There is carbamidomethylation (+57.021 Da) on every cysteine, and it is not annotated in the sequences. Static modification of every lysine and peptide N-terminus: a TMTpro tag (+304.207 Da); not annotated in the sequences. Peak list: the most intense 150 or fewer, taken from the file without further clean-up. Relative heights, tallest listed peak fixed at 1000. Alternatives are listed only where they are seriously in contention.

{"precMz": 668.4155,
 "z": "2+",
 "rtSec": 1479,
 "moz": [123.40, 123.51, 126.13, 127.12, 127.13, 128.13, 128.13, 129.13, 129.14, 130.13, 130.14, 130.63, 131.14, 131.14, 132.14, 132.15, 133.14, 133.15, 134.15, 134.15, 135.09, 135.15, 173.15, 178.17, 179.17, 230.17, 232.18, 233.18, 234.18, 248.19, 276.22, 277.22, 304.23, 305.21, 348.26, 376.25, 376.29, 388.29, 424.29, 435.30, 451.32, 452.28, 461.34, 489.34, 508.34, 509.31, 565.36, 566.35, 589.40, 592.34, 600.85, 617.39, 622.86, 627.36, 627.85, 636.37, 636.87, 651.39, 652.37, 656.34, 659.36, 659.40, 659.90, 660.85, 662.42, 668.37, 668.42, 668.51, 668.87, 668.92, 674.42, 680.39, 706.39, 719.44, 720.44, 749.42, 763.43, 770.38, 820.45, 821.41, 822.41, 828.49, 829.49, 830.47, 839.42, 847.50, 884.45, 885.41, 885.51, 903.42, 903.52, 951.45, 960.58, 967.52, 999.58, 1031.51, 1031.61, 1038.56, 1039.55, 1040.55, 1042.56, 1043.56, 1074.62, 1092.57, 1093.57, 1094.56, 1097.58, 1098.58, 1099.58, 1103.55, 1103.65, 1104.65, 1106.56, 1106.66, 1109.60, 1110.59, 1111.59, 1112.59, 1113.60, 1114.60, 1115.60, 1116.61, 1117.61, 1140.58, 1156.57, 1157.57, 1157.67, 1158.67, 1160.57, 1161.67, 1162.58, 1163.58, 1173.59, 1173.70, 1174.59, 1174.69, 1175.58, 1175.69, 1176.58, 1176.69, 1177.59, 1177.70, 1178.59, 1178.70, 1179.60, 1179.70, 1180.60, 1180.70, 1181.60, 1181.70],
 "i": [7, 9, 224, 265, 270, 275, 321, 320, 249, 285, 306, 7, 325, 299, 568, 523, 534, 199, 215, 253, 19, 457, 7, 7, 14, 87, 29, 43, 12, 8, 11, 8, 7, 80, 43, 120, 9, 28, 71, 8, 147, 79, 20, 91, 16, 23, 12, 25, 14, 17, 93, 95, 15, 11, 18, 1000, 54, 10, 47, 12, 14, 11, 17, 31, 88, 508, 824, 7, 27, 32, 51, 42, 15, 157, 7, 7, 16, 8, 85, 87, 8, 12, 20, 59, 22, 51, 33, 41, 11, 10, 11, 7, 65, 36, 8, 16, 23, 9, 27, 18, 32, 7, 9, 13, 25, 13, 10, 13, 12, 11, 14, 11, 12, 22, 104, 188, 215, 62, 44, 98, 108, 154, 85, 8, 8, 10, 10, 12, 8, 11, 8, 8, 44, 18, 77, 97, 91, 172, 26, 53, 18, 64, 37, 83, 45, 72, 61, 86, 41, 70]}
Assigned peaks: y1+ = 451.32, y2+ = 508.34, y3+ = 565.36, y4+ = 662.42, y5+ = 719.44, y6+ = 847.50, y7+ = 960.58, b1+ = 376.25, b2+ = 489.34, b3+ = 617.39, b4+ = 674.42, b6+ = 828.49, b7+ = 885.51, y6-NH3+ = 830.47, a1+ = 348.26, a2+ = 461.34, a3+ = 589.40, prec-NH3++ = 659.90, prec++ = 668.42, whole tag = 305.21, reporter = 126.13, reporter = 127.12, reporter = 127.13, reporter = 128.13, reporter = 128.13, reporter = 129.13, reporter = 129.14, reporter = 130.13, reporter = 130.14, reporter = 131.14, reporter = 131.14, reporter = 132.14, reporter = 132.15, reporter = 133.14, reporter = 133.15, reporter = 134.15, reporter = 134.15, reporter = 135.15, prec++ iso1 = 668.92, y5+ iso1 = 720.44
Assignment: AIQGPGGK, high, 99%
Mods: only the fixed ones | Elemental formula: C47[13C]14H104N12[15N]4O16 | Protein: Isocitrate dehydrogenase [NAD] subunit alpha, mitochondrial (Idh3a, Q9D6R2) | Protein positions: 70-77 | Protein's organism: Mus musculus | Specificity: one end was not made by the enzyme | Residues the ladder does not order: none

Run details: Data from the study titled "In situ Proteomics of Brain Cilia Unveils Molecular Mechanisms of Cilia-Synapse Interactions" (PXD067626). The sample was taken from Mus musculus. Conditions of this sample: extract: streptavidin-enriched biotinylated proteins; fraction: fraction 8. The sample was digested using trypsin. The peptide ions were fragmented by HCD.